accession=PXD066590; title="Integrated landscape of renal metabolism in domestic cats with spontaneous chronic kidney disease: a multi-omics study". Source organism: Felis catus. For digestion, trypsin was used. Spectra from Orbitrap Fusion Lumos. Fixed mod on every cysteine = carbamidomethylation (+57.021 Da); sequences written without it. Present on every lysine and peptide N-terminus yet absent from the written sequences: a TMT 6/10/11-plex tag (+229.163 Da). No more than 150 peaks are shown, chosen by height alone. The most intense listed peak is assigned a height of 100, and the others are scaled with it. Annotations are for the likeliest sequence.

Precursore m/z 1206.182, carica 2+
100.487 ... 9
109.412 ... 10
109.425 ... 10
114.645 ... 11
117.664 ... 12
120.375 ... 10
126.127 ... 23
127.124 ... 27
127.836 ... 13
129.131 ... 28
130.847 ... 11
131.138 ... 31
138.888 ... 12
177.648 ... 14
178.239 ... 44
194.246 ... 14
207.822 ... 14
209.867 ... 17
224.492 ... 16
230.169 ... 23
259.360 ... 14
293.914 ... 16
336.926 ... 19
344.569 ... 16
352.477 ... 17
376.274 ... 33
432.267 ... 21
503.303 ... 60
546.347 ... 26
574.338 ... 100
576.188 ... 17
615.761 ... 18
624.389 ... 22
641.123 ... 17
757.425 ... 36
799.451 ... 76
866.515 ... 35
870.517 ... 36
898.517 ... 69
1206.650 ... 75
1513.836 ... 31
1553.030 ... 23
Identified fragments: b4+ 574.338, b7+ 799.451, b8+ 898.517, b3+ 503.303, a8+ 870.517, y11++ 757.425, y5+ 866.515, y1+ 376.274, y11+ 1513.836, reporter 131.138, reporter 129.131, reporter 127.124, a4+ 546.347, reporter 126.127, tag ion 230.169, y3+ 624.389, b2+ 432.267
Proposed peptide: TTAAPAGVPPLPQDLEFTK
Match confidence: high, 90%
Modified residues: only the fixed ones | Elemental formula: C105[13C]8H181N23[15N]2O32 | Share of listed intensity explained: 60% | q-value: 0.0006 | Species: Felis catus | Observed mass: 2410.349 Da